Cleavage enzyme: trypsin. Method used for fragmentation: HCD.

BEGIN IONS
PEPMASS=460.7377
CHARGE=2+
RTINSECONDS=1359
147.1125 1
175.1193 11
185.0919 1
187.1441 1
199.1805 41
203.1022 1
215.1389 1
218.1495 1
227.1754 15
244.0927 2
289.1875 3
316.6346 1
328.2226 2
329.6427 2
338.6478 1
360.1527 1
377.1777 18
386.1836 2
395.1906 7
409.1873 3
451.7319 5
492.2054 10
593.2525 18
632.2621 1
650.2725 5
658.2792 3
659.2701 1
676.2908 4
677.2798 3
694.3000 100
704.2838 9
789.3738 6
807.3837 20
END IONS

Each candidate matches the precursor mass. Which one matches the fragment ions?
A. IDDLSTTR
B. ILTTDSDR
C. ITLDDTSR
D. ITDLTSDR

It is B, ILTTDSDR.

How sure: 99%
Fragment assignments: 175.1193 y1 | 185.0919 int. TT-H2O | 187.1441 int. LT-CO | 199.1805 a2 | 203.1022 int. TT | 215.1389 int. LT | 227.1754 b2 | 328.2226 b3 | 338.6478 y6-H2O(2+) | 360.1527 y3-NH3 | 377.1777 y3 | 395.1906 y7-H2O(2+) | 451.7319 parent-H2O(2+) | 492.2054 y4 | 593.2525 y5 | 676.2908 y6-H2O | 677.2798 y6-NH3 | 694.3000 y6 | 789.3738 y7-H2O | 807.3837 y7